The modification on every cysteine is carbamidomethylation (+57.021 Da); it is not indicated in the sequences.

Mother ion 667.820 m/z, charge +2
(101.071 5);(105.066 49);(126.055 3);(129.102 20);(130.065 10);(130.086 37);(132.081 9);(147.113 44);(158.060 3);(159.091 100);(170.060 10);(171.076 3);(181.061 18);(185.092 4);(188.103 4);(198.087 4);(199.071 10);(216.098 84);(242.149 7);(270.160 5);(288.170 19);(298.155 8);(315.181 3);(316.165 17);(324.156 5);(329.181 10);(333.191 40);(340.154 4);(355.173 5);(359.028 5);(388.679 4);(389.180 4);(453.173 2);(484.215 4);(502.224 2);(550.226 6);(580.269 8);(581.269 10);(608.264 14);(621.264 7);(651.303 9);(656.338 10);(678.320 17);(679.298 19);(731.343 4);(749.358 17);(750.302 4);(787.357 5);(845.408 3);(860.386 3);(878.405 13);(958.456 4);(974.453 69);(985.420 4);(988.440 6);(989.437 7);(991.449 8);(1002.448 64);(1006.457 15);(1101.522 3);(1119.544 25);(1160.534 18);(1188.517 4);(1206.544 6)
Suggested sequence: SQLQEAPPEWK and a sodium ion in place of a proton (+21.982 Da), position not fixed by the fragments (confidence 0.90)
What each peak is: 147.113 -> y1, 333.191 -> y2, 484.215 -> y3, 581.269 -> y4, 678.320 -> y5, 749.358 -> y6, 878.405 -> y7, 1006.457 -> y8, 1119.544 -> y9, 216.098 -> b2, 329.181 -> b3, 1002.448 -> b9, 1188.517 -> b10, 129.102 -> y1-18, 130.086 -> y1-17, 315.181 -> y2-18, 316.165 -> y2-17, 731.343 -> y6-18, 860.386 -> y7-18, 988.440 -> y8-18, 989.437 -> y8-17, 1101.522 -> y9-18, 198.087 -> b2-18, 199.071 -> b2-17, 985.420 -> b9-17, 188.103 -> a2, 974.453 -> a9, 1160.534 -> a10, 242.149 -> int. QL, 101.071 -> Q immonium, 159.091 -> W immonium

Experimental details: Sample origin: Mus musculus. Conditions of this sample: strain: CD1; material: plasma; extract: heparin-bound fraction; health: normal pancreas. The peptides come from proteins digested with trypsin. Instrument = Q Exactive.